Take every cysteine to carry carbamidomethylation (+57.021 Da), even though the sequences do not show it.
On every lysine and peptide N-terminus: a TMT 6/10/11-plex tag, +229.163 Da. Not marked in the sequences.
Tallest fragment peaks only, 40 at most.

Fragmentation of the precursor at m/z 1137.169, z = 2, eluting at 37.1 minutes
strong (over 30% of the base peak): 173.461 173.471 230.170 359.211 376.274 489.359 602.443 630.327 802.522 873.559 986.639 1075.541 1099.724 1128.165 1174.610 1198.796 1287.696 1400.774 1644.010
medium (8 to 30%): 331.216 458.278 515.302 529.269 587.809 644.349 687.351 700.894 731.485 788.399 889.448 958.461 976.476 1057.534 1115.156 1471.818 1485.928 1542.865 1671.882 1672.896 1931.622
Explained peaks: 230.17 (intact tag), 331.22 (a1), 359.21 (b1), 376.27 (y1), 458.28 (b2), 489.36 (y2), 515.30 (b3), 602.44 (y3), 630.33 (b4), 687.35 (b5), 731.49 (y4), 788.40 (b6), 802.52 (y5), 873.56 (y6), 889.45 (b7), 958.46 (b8-H2O), 976.48 (b8), 986.64 (y7), 1057.53 (b9-H2O), 1075.54 (b9), 1099.72 (y8), 1128.17 (precursor-H2O++), 1174.61 (b10), 1198.80 (y9), 1287.70 (b11), 1400.77 (b12), 1471.82 (b13), 1485.93 (y12), 1542.87 (b14), 1644.01 (y14), 1671.88 (b15), 1672.90 (b15 13C)
Suggested sequence: EVGDGTTSVVLIAAELLK
Chance of being right: 0.99
Molecular formula: C96[13C]8H179N21[15N]2O32 | Monoisotopic mass: 2272.3296 Da | Share of listed intensity explained: 83% | Bond coverage: 17 of 17 | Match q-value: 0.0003 | Taxon: Chaetomium thermophilum | Neutral mass: 2272.323 Da | Residues whose order the peaks leave open: none

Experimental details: The sample was prepared from Thermochaetoides thermophila. The digestion used trypsin. The spectra come from Q Exactive Plus, and fragmentation was by HCD.